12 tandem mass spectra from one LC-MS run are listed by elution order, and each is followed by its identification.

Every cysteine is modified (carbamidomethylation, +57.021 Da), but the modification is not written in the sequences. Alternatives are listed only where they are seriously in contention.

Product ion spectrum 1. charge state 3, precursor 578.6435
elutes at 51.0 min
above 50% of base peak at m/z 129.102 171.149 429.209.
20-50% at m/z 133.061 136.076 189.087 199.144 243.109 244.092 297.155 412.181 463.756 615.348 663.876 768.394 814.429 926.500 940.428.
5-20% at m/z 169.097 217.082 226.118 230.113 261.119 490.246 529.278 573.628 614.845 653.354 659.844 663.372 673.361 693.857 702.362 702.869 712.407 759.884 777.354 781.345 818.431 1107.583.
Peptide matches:
#1 VVDKDGIHDVKVPAQN | 0.90
Cleavages seen: 5 of 15 | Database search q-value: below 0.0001 | Measured neutral mass: 1732.909 Da
Labelled peaks: y(1)+ at 133.061; int(PA) at 169.097; a(2)+ at 171.149; b(2)+ at 199.144; y(2)-H2O+ at 243.109; y(2)-NH3+ at 244.092; y(2)+ at 261.119; int(PAQ) at 297.155; y(4)-NH3+ at 412.181; y(4)+ at 429.209; b(9)++ at 490.246; y(13)-NH3++ at 702.362; y(13)-NH3++ isotope at 702.869; y(14)-NH3++ at 759.884; y(14)++ at 768.394

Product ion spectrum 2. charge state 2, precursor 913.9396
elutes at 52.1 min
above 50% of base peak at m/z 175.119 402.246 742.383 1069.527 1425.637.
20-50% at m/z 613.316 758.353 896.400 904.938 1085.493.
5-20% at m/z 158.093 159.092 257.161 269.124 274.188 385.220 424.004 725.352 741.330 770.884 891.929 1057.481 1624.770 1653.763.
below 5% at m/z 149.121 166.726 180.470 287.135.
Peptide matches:
#1 ASQWERPTEPAGDQVR | 0.90
Cleavages seen: 7 of 15 | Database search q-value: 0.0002 | Measured neutral mass: 1825.865 Da
Labelled peaks: y(1)-NH3+ at 158.093; Imm-W at 159.092; y(1)+ at 175.119; y(2)-NH3+ at 257.161; b(3)-H2O+ at 269.124; y(2)+ at 274.188; b(3)+ at 287.135; y(3)-NH3+ at 385.220; y(3)+ at 402.246; y(11)++ at 613.316; y(7)-NH3+ at 725.352; b(6)-NH3+ at 741.330; y(7)+ at 742.383; b(6)+ at 758.353; y(13)++ at 770.884; parent-H2O++ at 904.938; y(10)+ at 1069.527; b(9)+ at 1085.493; b(13)+ at 1425.637

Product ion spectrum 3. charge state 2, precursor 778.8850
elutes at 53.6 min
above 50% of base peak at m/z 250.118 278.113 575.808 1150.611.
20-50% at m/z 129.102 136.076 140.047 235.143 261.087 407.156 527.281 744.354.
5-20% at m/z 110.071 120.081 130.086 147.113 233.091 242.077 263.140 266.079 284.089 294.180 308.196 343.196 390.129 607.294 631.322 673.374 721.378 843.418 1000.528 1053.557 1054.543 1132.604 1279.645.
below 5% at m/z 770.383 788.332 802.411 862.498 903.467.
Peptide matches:
#1 NYEPPIVHEETTK | 0.99
Cleavages seen: 7 of 12 | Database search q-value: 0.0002 | Measured neutral mass: 1555.755 Da
Labelled peaks: Imm-H at 110.071; y(1)-H2O+ at 129.102; y(1)-NH3+ at 130.086; Imm-Y at 136.076; y(1)+ at 147.113; a(2)+ at 250.118; b(2)-NH3+ at 261.087; b(2)+ at 278.113; int(PPI) at 308.196; b(3)-NH3+ at 390.129; b(3)+ at 407.156; y(9)++ at 527.281; y(10)++ at 575.808; y(5)+ at 607.294; y(11)-H2O++ at 631.322; y(6)+ at 744.354; y(7)+ at 843.418; y(9)+ at 1053.557; y(10)-H2O+ at 1132.604; y(10)+ at 1150.611; y(11)+ at 1279.645

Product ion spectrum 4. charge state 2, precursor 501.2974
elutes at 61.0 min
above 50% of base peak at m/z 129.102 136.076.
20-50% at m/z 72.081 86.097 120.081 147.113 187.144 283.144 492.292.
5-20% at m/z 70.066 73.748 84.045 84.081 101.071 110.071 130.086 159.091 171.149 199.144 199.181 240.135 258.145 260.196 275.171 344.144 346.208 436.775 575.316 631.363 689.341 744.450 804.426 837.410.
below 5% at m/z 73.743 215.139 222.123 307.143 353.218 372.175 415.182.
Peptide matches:
#1 EKIEELLK | 0.98
Cleavages seen: 5 of 7 | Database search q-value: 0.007 | Measured neutral mass: 1000.580 Da
Labelled peaks: Imm-E-H2O at 84.045; Imm-K-NH3 at 84.081; Imm-L/I at 86.097; y(1)-H2O+ at 129.102; y(1)-NH3+ at 130.086; y(1)+ at 147.113; b(2)-H2O+ at 240.135; b(2)+ at 258.145; y(2)+ at 260.196; b(3)-H2O+ at 353.218; int(IEE) at 372.175; y(7)++ at 436.775; parent-H2O++ at 492.292; y(5)+ at 631.363; y(6)+ at 744.450

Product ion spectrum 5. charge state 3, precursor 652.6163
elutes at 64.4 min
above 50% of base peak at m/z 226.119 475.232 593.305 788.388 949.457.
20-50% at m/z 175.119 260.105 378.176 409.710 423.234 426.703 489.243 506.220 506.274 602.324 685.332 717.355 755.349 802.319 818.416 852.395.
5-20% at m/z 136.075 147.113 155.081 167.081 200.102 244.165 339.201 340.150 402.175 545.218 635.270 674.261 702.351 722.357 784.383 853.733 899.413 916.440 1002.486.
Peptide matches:
#1 YTHMMDSTGNPQSPFSR | 0.90
Cleavages seen: 5 of 16 | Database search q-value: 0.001 | Measured neutral mass: 1954.827 Da
Labelled peaks: Imm-Y at 136.075; y(1)+ at 175.119; b(3)+ at 402.175; y(7)++ at 409.710; y(4)-NH3+ at 489.243; y(4)+ at 506.274; y(5)+ at 593.305; y(7)+ at 818.416

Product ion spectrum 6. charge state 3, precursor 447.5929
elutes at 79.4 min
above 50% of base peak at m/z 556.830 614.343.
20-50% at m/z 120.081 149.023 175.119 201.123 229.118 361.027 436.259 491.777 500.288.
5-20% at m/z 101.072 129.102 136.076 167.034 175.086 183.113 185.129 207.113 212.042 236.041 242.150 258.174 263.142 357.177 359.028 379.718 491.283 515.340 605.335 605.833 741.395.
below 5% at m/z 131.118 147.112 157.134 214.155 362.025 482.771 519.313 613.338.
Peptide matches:
#1 IDIQIQDALRR | 0.99
Cleavages seen: 7 of 10 | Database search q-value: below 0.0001 | Measured neutral mass: 1339.757 Da
Labelled peaks: Imm-Q at 101.072; int(AL-CO) at 157.134; y(1)+ at 175.119; int(AL) at 185.129; a(2)+ at 201.123; int(IQ-CO) at 214.155; b(2)+ at 229.118; int(IQ) at 242.150; y(4)++ at 258.174; int(DIQ) at 357.177; y(6)++ at 379.718; y(7)++ at 436.259; y(8)-H2O++ at 491.283; y(8)-NH3++ at 491.777; y(8)++ at 500.288; y(4)+ at 515.340; y(9)++ at 556.830; y(10)-H2O++ at 605.335; y(10)-NH3++ at 605.833; y(5)-NH3+ at 613.338; y(10)++ at 614.343; y(6)-NH3+ at 741.395

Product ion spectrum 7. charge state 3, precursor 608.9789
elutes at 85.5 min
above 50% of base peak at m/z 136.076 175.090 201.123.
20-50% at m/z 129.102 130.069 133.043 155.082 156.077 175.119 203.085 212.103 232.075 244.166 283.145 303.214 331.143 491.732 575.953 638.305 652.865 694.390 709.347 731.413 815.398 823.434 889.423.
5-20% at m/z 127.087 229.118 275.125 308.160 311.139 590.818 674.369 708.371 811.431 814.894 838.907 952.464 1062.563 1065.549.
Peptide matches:
#1 VPGFGDTNTIEYLDKR | 0.90
Cleavages seen: 6 of 15 | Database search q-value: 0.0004 | Measured neutral mass: 1823.915 Da
Labelled peaks: Imm-Y at 136.076; y(1)+ at 175.119; y(2)+ at 303.214; y(15)+++ at 575.953; y(5)+ at 694.390; y(14)++ at 814.894; y(14)++ isotope at 815.398; y(6)+ at 823.434

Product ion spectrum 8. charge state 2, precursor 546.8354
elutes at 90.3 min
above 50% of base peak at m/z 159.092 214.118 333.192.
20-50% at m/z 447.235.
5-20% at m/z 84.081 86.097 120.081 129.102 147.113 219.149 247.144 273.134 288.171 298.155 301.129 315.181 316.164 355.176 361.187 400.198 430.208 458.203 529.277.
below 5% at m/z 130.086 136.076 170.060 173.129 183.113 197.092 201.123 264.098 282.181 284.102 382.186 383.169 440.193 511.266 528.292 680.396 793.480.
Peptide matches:
#1 VTVIGIYSIK | 0.90
Cleavages seen: 4 of 9 | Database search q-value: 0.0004 | Measured neutral mass: 1091.656 Da
Labelled peaks: Imm-K-NH3 at 84.081; Imm-L/I at 86.097; y(1)-H2O+ at 129.102; y(1)-NH3+ at 130.086; Imm-Y at 136.076; y(1)+ at 147.113; a(2)+ at 173.129; b(2)-H2O+ at 183.113; b(2)+ at 201.123; b(3)-H2O+ at 282.181; y(6)+ at 680.396; y(7)+ at 793.480

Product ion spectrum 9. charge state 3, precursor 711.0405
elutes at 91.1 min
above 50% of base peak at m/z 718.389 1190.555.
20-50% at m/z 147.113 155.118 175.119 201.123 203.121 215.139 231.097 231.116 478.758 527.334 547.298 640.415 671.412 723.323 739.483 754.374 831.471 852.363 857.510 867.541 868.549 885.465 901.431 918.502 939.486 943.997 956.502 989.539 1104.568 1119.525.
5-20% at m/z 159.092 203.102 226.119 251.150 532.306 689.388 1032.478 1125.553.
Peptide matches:
#1 KLTEIEGNAADASLWNSALK | 0.90
Cleavages seen: 9 of 19 | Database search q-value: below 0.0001 | Measured neutral mass: 2130.100 Da
Labelled peaks: y(1)+ at 147.113; Imm-W at 159.092; y(4)-NH3++ at 201.123; b(9)++ at 478.758; y(5)+ at 532.306; y(6)+ at 718.389; y(7)+ at 831.471; b(8)+ at 885.465; y(8)+ at 918.502; b(9)+ at 956.502; y(9)+ at 989.539; y(10)+ at 1104.568

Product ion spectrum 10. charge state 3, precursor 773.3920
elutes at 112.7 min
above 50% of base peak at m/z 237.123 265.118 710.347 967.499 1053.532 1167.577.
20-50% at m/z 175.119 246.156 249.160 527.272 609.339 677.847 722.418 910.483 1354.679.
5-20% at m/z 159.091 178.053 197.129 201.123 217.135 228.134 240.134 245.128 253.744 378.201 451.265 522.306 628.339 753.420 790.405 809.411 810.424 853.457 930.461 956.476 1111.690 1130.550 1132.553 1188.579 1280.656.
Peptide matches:
#1 AEEKPVVSFGGSYGGMLSAYLR | 0.90
Cleavages seen: 10 of 21 | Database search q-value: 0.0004 | Measured neutral mass: 2317.154 Da
Labelled peaks: y(1)+ at 175.119; y(3)+ at 451.265; y(4)+ at 522.306; y(5)+ at 609.339; y(6)+ at 722.418; b(7)+ at 753.420; y(7)+ at 853.457; y(8)+ at 910.483; y(9)+ at 967.499; y(10)+ at 1130.550; b(12)+ at 1188.579

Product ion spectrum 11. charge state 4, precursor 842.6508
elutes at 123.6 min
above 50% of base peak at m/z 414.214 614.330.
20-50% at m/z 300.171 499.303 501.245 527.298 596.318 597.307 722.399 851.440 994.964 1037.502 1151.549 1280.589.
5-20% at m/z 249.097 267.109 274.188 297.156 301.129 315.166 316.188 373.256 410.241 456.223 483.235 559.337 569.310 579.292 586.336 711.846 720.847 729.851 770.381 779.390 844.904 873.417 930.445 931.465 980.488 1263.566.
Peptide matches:
#1 EHNTSPEINHIVSVMGWGVENGEEYWVVR | 0.99
Cleavages seen: 15 of 28 | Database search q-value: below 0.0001 | Measured neutral mass: 3366.574 Da
Labelled peaks: b(2)-H2O+ at 249.097; b(2)+ at 267.109; y(2)+ at 274.188; int(GWG) at 301.129; y(3)+ at 373.256; y(4)+ at 559.337; b(13)-H2O++ at 720.847; y(5)+ at 722.399; b(13)++ at 729.851; b(14)-H2O++ at 770.381; b(14)++ at 779.390; b(15)++ at 844.904; y(6)+ at 851.440; b(16)++ at 873.417; y(7)+ at 980.488; b(18)++ at 994.964; y(8)+ at 1037.502; y(9)+ at 1151.549; y(10)-NH3+ at 1263.566; y(10)+ at 1280.589

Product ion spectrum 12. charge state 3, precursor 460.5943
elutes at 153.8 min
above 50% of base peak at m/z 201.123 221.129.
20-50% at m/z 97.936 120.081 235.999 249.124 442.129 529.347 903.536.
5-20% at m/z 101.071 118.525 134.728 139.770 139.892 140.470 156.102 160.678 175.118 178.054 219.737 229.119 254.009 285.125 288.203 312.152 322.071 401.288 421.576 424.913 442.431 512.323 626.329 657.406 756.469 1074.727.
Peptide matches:
#1 DITFFVQQLLR | 0.99
Cleavages seen: 8 of 10 | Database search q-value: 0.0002 | Measured neutral mass: 1378.761 Da
Labelled peaks: Imm-Q at 101.071; Imm-F at 120.081; y(1)+ at 175.118; a(2)+ at 201.123; int(TF-CO) at 221.129; b(2)+ at 229.119; int(TF) at 249.124; y(2)+ at 288.203; b(3)-H2O+ at 312.152; y(3)+ at 401.288; y(4)-NH3+ at 512.323; y(4)+ at 529.347; y(5)+ at 657.406; y(6)+ at 756.469; y(7)+ at 903.536

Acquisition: The biological material was derived from Nematostella vectensis. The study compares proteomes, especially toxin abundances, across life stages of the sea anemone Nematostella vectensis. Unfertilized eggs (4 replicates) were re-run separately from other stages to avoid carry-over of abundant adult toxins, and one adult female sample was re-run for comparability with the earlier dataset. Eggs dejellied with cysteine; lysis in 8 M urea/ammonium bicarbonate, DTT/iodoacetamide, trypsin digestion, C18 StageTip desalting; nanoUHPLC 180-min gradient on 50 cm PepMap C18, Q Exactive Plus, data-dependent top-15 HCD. The proteins underwent trypsin digestion. Fragmentation technique: HCD.